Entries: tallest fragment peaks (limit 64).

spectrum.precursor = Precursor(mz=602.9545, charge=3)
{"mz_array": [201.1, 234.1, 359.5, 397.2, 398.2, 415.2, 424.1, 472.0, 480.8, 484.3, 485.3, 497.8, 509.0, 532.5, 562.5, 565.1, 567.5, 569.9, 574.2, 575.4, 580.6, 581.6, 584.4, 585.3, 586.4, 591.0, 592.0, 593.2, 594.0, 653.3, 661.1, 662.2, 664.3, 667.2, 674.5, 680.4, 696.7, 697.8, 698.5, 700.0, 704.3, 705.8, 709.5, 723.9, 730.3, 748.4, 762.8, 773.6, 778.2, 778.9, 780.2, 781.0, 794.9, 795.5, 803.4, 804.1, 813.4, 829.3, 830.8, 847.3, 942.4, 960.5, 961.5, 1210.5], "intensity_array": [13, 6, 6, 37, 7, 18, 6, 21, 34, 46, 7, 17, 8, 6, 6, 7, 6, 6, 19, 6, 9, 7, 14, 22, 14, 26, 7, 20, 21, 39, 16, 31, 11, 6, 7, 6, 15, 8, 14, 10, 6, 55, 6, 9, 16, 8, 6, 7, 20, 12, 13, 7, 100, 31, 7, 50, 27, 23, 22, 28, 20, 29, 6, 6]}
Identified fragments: 234.1 = y2, 397.2 = y3, 484.3 = y4, 813.4 = y7, 960.5 = y8, 480.8 = y8²⁺, 574.2 = y10²⁺, 704.3 = y12²⁺, 804.1 = y14²⁺, 201.1 = b2, 748.4 = b7, 847.3 = b8, 424.1 = b8²⁺, 497.8 = b9²⁺, 1210.5 = b11, 662.2 = b12²⁺, 705.8 = b13²⁺, 830.8 = b15²⁺, 680.4 = y6-H2O, 942.4 = y8-H2O, 794.9 = y14-H2O²⁺, 730.3 = b7-H2O, 415.2 = b8-H2O²⁺, 653.3 = b12-H2O²⁺, 696.7 = b13-H2O²⁺, 398.2 = y3 isotope, 485.3 = y4 isotope, 961.5 = y8 isotope
Call: TVAEMESVFDTISYSK
Posterior probability: 0.99
Alternatives: none
Modified residues: none; Molecular formula: C79H123N17O29S; Monoisotopic mass: 1805.8393 Da; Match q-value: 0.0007; Stretches of unproven order: T1-V2, A3-E4, M5-E6, D10-T11

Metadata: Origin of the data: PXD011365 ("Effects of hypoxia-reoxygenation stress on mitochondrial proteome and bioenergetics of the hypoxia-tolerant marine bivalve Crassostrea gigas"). Sample from Magallana gigas. Conditions of this sample: material: gill mitochondria. Digestion: trypsin. Dissociation method: CID. Fragment masses are of low resolution, good to about 0.5 m/z.